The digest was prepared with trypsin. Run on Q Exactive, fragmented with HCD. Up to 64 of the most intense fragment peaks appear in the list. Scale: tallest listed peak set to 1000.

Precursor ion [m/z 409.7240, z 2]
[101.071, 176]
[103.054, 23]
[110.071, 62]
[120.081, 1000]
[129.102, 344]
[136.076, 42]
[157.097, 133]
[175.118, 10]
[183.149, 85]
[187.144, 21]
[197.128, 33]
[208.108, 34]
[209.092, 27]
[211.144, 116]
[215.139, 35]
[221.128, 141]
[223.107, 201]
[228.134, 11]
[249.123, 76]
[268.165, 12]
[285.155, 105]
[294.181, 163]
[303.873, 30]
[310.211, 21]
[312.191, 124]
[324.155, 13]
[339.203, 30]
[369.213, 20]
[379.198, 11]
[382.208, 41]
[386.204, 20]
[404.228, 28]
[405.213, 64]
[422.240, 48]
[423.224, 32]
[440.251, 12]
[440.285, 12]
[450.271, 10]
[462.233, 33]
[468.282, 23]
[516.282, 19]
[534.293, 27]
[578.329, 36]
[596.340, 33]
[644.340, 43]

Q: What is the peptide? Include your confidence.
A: GVQPLTFG
How sure: very high
Not ruled out: -

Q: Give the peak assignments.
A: 101.071 (Q immonium), 120.081 (F immonium), 129.102 (a2), 157.097 (b2), 183.149 (internal-PL-CO), 187.144 (internal-LT-CO), 197.128 (internal-LT-H2O), 211.144 (internal-PL), 215.139 (internal-LT), 221.128 (internal-TF-CO), 223.107 (y2), 228.134 (internal-VQ), 249.123 (internal-TF), 285.155 (b3), 294.181 (internal-PLT-H2O), 312.191 (internal-PLT), 324.155 (y3), 339.203 (internal-QPL), 382.208 (b4), 440.251 (internal-QPLT), 516.282 (y5-H2O), 534.293 (y5), 578.329 (b6-H2O), 596.340 (b6), 644.340 (y6-H2O)